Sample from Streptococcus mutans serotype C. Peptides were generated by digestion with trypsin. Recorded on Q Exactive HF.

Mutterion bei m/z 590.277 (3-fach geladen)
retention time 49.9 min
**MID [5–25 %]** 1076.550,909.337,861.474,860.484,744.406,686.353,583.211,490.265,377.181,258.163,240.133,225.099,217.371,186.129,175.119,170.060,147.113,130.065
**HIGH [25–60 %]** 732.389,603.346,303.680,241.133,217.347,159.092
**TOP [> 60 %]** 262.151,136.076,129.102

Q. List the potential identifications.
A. HSQDDYYKELIDSR
Probability: 0.99
Alternatives: n/a

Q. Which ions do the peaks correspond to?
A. y2 = 262.151, Y immonium = 136.076, y6 = 732.389, y5 = 603.346, b7 = 909.337, y7 = 860.484, y1 = 175.119, b5 = 583.211, y4 = 490.265, b2 = 225.099, y3 = 377.181

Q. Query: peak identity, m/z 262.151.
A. The identity of the m/z 262.151 peak is y2: the last 2 residues (SR), charge 1+.

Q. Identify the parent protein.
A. Aspartate carbamoyltransferase catalytic subunit (pyrB, Q8DUP5), residues 110 to 123.

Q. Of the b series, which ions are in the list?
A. b2, b5 and b7.